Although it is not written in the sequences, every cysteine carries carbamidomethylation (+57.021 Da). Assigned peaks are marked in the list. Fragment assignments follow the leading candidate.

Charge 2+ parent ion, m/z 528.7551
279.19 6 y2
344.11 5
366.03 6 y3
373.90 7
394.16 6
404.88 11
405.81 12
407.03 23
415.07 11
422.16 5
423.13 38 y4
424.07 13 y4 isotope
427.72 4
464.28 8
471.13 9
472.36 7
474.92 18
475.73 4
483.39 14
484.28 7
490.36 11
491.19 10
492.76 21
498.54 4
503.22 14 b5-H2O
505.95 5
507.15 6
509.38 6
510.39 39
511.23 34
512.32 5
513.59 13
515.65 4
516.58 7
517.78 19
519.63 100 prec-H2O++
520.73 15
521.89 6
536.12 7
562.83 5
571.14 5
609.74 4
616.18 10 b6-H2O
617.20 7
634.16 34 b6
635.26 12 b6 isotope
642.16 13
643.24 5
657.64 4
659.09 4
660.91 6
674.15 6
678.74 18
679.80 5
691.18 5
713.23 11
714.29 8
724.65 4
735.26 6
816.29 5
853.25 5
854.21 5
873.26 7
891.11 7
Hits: {"TGNTFLGSLM[Oxidation]": "99%"}
PTMs: oxidation on M10 | Chemical formula: C45H73N11O16S | Precursor error: -0.1 ppm | Matched intensity: 31% | Backbone bonds with an ion: 3 of 9 | Observed mass: 1055.496 Da | Residues whose order the peaks leave open: T1-L6, L9-M10

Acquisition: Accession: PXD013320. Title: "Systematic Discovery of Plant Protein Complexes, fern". Sample source (organism): Ceratopteris richardii. Proteins were cut into peptides with trypsin. The measurements were made on Orbitrap Fusion. Low-resolution MS/MS; allow 0.5 m/z on fragment masses.